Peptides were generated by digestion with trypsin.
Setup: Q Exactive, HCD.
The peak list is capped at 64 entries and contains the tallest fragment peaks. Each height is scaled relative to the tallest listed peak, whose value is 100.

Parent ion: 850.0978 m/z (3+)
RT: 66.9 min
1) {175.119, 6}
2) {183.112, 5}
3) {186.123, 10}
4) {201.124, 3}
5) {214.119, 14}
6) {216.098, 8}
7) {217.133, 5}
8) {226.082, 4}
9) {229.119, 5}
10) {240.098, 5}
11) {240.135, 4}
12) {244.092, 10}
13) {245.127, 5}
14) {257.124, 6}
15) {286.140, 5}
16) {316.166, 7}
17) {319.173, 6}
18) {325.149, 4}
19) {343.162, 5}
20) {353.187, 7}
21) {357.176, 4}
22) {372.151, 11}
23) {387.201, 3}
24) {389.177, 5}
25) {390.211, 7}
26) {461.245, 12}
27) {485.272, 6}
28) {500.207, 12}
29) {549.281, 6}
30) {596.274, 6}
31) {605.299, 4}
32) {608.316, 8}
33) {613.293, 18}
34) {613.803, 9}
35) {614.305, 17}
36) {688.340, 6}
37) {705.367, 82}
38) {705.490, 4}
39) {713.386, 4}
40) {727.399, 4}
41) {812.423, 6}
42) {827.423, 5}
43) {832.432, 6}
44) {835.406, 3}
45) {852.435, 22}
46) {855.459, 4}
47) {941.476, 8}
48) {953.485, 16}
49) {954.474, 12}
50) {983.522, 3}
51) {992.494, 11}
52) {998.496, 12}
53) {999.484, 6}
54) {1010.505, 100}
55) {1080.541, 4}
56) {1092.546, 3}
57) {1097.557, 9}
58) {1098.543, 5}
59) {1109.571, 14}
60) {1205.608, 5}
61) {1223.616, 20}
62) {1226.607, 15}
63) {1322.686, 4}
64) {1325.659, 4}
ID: NEQQLKAEGVEVNVGTFPFAASGR - 0.99
PTMs: none
Formula: C111H174N32O37
Explained intensity: 85%
Bond coverage: 20 of 23
Order not fixed by the main ion series: N1-E2, K6-A7, S22-G23
Fragment assignments:
  175.119 y1
  186.123 int. VN-28
  201.124 int. VE-28
  214.119 int. VN
  216.098 a2
  217.133 int. FP-28
  226.082 b2-18
  229.119 int. VE
  244.092 b2
  245.127 int. FP
  257.124 int. QQ
  286.140 int. EGV
  316.166 int. PFA
  319.173 y3
  325.149 int. EVN-18
  343.162 int. EVN
  353.187 y7(2+)
  357.176 int. AEGV
  372.151 b3
  387.201 int. PFAA
  390.211 y4
  461.245 y5
  500.207 b4
  549.281 b10(2+)
  596.274 b5-17
  605.299 b11-17(2+)
  608.316 y6
  613.293 b5
  613.803 b11(2+)
  688.340 y7-17
  705.367 y7
  812.423 b7
  835.406 y8-17
  852.435 y8
  941.476 b8
  953.485 y9
  992.494 y10-18
  998.496 b9
  1010.505 y10
  1080.541 b10-17
  1092.546 y11-17
  1097.557 b10
  1109.571 y11
  1205.608 y12-18
  1223.616 y12
  1226.607 b11
  1322.686 y13
  1325.659 b12